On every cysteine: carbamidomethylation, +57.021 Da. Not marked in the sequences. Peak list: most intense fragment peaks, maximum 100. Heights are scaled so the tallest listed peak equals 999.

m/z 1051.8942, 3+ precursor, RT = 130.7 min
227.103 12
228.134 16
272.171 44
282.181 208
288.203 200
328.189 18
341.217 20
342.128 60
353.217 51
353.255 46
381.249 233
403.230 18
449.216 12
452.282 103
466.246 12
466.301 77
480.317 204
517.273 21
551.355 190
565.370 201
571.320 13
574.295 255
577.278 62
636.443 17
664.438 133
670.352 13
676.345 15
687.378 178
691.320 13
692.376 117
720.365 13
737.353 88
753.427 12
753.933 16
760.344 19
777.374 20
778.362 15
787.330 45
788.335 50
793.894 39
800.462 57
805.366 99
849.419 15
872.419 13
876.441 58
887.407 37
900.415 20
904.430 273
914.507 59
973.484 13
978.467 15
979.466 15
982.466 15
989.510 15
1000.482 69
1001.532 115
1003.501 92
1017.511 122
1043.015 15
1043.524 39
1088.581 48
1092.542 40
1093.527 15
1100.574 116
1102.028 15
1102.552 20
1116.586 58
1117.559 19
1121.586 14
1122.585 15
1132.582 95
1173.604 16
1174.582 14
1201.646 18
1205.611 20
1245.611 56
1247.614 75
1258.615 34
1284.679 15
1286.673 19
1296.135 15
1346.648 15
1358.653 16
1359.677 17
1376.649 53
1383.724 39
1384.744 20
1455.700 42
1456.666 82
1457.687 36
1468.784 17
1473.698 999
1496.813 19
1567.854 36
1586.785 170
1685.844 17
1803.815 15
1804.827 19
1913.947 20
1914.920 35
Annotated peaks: y2+ +LR 288.203, y3+ +D 403.230, y4+ +N 517.273, y5+ +G 574.295, y6+ +I 687.378, y7+ +I 800.462, y8+ +N 914.507, y9+ +S 1001.532, y10+ +M 1132.582, y11+ +D 1247.614, y12+ +E 1376.649, y13+ +P 1473.698, y13++ 737.353, y14+ +L 1586.785, y14++ 793.894, y15+ +V 1685.844, y18+ +GGN 1913.947, y23++ 1245.611, b3+ +AIP 282.181, b5+ +IA 466.301, b6+ +V 565.370, b7+ +V 664.438, b15+ 1468.784, b16+ +V 1567.854, y6-NH3+ 670.352, y13-H2O+ 1455.700, y13-NH3+ 1456.666, a7+ 636.443, int(PE) 227.103, int(NI) 228.134, int(NII) 341.217, int(PED) 342.128, int(PIAV) 381.249, int(PFGF) 449.216, int(PIAVV) 480.317, int(PFGFQ) 577.278
Potential peptides:
#1 AIPIAVVPFGFQGGNVLPEDMSNIIGNDLR, probability 90%
PTMs: none; Chemical formula: C142H225N37O42S; Calculated monoisotopic mass: 3152.6329 Da; Matched intensity: 62%; Bond coverage: 19 of 29; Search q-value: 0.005; Species: Pseudomonas aeruginosa; Neutral mass: 3152.661 Da; Order not fixed by the main ion series: A1-P3, I4-A5, P8-Q12, G13-N15, L29-R30

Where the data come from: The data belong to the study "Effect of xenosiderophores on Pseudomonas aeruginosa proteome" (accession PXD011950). Derived from Pseudomonas aeruginosa PAO1. Sample conditions: strain: PAO1; material: cell lysate; medium: iron-starvation medium. The proteins underwent trypsin digestion. The mass spectrometer used for acquisition was Q Exactive.